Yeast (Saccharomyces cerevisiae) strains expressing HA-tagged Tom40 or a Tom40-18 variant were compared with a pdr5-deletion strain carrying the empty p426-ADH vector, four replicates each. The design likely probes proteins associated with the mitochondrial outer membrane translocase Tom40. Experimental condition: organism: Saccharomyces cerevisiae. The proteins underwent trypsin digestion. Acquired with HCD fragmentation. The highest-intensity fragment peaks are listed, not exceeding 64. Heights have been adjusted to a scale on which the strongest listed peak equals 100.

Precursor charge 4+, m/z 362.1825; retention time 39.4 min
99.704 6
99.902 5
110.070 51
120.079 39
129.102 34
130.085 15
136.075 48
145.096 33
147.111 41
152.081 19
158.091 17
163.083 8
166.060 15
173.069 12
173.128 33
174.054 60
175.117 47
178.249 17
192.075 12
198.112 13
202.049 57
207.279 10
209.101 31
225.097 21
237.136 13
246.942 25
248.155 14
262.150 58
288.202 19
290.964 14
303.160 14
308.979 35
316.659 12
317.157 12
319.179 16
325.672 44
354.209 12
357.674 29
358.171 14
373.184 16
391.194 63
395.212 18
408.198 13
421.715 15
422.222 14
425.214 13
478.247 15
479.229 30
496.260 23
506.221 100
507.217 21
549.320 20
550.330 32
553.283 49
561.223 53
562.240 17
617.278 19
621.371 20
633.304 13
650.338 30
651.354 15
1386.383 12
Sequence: AHSISHVPGTHM(ox)R
Confidence in the match: secure, 99%
Could also be: none
PTMs: oxidation on M12; Elemental formula: C60H96N22O18S; Monoisotopic mass: 1444.6994 Da; Precursor error: +1.1 ppm; Intensity explained: 23%; Precursor neutral mass: 1444.701 Da; Order taken from the database: A1-H2, S3-H6, G9-M12
Fragment assignments:
mz,ion
175.117,y1
617.278,y5
357.674,y6²⁺
209.101,b2
633.304,b6
317.157,b6²⁺
158.091,y1-NH3
395.212,y3-CH4SO
496.260,y4-CH4SO
553.283,y5-CH4SO
325.672,y6-CH4SO²⁺
478.247,b5-H2O
110.070,H immonium